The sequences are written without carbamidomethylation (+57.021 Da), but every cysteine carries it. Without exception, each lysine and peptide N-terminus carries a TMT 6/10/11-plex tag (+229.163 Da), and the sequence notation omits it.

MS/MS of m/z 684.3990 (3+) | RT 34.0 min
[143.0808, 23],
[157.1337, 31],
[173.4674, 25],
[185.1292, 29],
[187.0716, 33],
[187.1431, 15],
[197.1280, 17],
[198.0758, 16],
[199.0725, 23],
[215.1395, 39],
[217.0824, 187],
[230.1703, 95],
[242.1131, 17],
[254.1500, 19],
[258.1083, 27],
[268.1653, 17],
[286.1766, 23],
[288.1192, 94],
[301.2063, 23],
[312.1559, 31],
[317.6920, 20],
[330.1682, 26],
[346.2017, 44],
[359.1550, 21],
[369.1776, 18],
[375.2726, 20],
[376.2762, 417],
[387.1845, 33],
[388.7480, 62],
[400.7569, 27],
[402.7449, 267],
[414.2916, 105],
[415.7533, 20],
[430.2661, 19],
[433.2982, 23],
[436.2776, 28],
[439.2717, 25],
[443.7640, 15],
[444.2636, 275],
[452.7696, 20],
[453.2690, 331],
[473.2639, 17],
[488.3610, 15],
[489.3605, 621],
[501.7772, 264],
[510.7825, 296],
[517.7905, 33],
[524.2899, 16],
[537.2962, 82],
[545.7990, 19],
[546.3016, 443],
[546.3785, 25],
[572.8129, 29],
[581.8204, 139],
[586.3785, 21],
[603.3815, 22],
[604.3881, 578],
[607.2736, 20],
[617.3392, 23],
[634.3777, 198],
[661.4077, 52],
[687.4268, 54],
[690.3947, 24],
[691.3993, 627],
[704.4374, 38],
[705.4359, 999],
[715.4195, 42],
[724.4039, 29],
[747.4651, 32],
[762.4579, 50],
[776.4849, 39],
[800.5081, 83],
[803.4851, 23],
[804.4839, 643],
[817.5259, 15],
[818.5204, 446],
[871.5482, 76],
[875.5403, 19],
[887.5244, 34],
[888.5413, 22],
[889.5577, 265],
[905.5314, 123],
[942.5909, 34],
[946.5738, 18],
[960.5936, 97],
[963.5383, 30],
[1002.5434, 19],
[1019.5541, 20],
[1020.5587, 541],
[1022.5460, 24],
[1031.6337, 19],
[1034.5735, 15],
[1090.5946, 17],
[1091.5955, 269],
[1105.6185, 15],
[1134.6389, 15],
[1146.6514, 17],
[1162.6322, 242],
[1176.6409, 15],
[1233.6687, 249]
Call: none found

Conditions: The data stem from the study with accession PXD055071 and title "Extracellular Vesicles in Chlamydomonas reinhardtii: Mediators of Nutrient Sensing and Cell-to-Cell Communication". The sample was prepared from Chlamydomonas reinhardtii. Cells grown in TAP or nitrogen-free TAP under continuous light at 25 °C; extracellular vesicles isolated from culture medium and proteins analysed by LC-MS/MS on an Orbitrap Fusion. Sample conditions: material: extracellular vesicles from culture medium. The peptides come from proteins digested with trypsin. Precursors were fragmented using HCD; instrument: Orbitrap Fusion.